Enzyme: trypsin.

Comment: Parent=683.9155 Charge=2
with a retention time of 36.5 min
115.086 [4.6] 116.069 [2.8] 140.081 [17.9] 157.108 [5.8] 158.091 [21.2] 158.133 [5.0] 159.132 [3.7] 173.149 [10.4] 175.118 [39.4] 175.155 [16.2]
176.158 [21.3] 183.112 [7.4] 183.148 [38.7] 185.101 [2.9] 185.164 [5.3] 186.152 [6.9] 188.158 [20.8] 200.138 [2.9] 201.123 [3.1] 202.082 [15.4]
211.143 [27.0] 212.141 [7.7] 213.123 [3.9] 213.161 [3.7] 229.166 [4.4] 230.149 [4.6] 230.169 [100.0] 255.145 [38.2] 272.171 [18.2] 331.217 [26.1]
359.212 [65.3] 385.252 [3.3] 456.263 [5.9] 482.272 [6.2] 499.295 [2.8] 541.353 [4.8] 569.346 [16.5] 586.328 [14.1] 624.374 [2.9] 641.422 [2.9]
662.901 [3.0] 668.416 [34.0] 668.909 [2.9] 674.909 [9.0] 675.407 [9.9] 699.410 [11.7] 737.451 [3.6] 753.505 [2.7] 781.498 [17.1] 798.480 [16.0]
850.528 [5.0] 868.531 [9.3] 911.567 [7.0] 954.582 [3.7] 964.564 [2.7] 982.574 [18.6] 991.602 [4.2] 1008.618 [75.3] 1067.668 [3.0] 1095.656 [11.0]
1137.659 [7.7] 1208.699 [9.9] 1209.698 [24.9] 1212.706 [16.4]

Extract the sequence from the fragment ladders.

The 2+ precursor ion, m/z 683.9155, has neutral mass 1365.816 Da.

y ladder, read from the C-terminal end, beginning with water plus a proton (19.018):
y1 175.118: +156.100 = R
y2 272.171: +97.053 = P
y3 385.252: +113.081 = L/I
y4 499.295: +114.043 = N
y5 586.328: +87.033 = S
y6 699.410: +113.082 = L/I
y7 798.480: +99.070 = V
y8 911.567: +113.087 = L/I
y9 1008.618: +97.051 = P
Between the last y ion and the whole peptide (MH+): 358.21 = E with the terminal +229.16

The b series goes from the N-terminus, and its starting value is a proton (1.007):
b1 359.212: +358.205 = E with the terminal +229.16
b2 456.263: +97.051 = P
b3 569.346: +113.083 = L/I
b4 668.416: +99.070 = V
b5 781.498: +113.082 = L/I
b6 868.531: +87.033 = S
b7 982.574: +114.043 = N
b8 1095.656: +113.082 = L/I
From the final b ion to the full peptide (MH+, water subtracted): 253.16 = a gap that could be P + R

The peptide that matches is (tmt)-EPIVISNIPR, with a calculated mass of 1365.818 Da. The ladders do not distinguish L from I.

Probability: 99%
Fragment matches: y1-H2O at 157.11 | y1-NH3 at 158.09 | y1 at 175.12 | int IS-H2O at 183.11 | int PI-CO at 183.15 | int IV-CO at 185.16 | int IS at 201.12 | int SN at 202.08 | int PI at 211.14 | int IV at 213.16 | whole tag at 230.17 | y2-NH3 at 255.15 | y2 at 272.17 | a1 at 331.22 | b1 at 359.21 | y3 at 385.25 | b2 at 456.26 | y4-NH3 at 482.27 | y4 at 499.30 | a3 at 541.35 | b3 at 569.35 | y5 at 586.33 | b4 at 668.42 | precursor-H2O 2+ at 674.91 | precursor-NH3 2+ at 675.41 | y6 at 699.41 | a5 at 753.51 | b5 at 781.50 | y7 at 798.48 | b6-H2O at 850.53 | b6 at 868.53 | y8 at 911.57 | a7 at 954.58 | b7-H2O at 964.56 | b7 at 982.57 | y9 at 1008.62 | a8 at 1067.67 | b8 at 1095.66